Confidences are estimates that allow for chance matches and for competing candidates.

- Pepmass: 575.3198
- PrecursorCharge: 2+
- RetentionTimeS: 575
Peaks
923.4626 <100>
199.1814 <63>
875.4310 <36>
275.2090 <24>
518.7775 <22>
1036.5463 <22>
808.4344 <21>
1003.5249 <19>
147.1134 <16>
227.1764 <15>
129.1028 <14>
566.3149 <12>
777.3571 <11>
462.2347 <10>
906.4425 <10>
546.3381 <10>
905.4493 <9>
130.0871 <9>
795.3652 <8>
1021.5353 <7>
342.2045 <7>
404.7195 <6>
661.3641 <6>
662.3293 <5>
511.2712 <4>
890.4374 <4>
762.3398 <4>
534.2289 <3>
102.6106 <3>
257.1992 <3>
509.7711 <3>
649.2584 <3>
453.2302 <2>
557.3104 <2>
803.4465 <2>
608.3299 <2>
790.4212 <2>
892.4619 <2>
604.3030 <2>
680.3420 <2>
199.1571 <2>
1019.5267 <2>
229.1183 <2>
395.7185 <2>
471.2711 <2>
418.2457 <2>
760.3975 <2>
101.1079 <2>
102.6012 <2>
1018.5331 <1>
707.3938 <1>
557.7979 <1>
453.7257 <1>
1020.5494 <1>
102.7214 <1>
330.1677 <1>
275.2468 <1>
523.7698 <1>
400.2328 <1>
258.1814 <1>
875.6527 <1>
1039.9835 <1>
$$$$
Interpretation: IIDFDRDKK
Match confidence: secure
Other possibilities: none
Modified residues: none | Formula: C51H84N14O16 | Calculated mass: 1148.6190 Da | Error: +5.3 ppm | Bonds covered: 8 of 8 | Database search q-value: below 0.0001 | Source protein: 4-hydroxy-3-methylbut-2-enyl diphosphate reductase (ispH, A0A8S0WGN4) | Protein positions: 462-470 | Organism: Acididesulfobacillus acetoxydans | Neutral mass: 1148.625 Da | Residues the ladder does not order: none
What each peak is: 101.11 (imm K) | 129.10 (y1-H2O) | 130.09 (y1-NH3) | 147.11 (y1) | 199.18 (a2) | 227.18 (b2) | 229.12 (internal ID) | 257.20 (y2-H2O) | 258.18 (y2-NH3) | 275.21 (y2) | 342.20 (b3) | 395.72 (y6-H2O(2+)) | 400.23 (internal RDK) | 404.72 (y6(2+)) | 453.23 (y7-H2O(2+)) | 453.73 (y7-NH3(2+)) | 462.23 (y7(2+)) | 509.77 (y8-H2O(2+)) | 518.78 (y8(2+)) | 534.23 (internal DFDR) | 546.34 (y4) | 566.31 (prec-H2O(2+)) | 604.30 (b5) | 661.36 (y5) | 760.40 (b6) | 790.42 (y6-H2O) | 808.43 (y6) | 875.43 (b7) | 905.45 (y7-H2O) | 906.44 (y7-NH3) | 923.46 (y7) | 1003.52 (b8) | 1018.53 (y8-H2O) | 1019.53 (y8-NH3) | 1036.55 (y8)

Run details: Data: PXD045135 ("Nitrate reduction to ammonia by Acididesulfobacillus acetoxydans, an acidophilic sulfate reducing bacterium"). The biological source of the sample is Acididesulfobacillus acetoxydans. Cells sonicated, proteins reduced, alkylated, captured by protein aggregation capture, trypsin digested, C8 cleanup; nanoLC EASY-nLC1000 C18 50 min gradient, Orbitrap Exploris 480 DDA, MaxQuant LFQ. Sample details: strain: DSM 29876; material: cells; medium: anoxic basal medium with glycerol and yeast extract; time: mid-exponential phase; treatment: sulfate as electron acceptor (20 mM sulfate). The proteins were cleaved with trypsin. Instrument: Orbitrap Exploris 480; fragmentation: HCD.